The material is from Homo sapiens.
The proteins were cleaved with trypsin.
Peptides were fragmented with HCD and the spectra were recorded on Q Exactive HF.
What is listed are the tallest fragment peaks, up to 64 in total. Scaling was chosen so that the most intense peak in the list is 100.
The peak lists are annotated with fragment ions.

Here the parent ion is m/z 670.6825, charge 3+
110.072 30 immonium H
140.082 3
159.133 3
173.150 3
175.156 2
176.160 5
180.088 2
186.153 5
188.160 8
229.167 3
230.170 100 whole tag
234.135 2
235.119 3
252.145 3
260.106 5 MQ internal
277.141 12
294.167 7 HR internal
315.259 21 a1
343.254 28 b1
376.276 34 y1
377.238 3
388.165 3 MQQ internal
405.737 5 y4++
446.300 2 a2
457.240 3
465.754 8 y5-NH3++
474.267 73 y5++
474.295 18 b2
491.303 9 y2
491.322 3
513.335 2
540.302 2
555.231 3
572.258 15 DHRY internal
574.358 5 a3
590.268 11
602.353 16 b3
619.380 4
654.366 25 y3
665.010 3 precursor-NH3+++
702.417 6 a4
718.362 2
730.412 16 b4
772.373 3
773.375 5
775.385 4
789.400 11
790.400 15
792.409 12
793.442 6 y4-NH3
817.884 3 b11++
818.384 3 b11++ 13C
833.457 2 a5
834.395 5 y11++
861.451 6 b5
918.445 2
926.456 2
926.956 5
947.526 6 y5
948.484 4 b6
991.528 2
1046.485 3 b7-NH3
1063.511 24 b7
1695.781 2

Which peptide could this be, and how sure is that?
{"[+229.1629]-IMQQMSDHRYDK[+229.1629]": "99%"}

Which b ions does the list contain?
b1, b2, b3, b4, b5, b6, b7 and b11.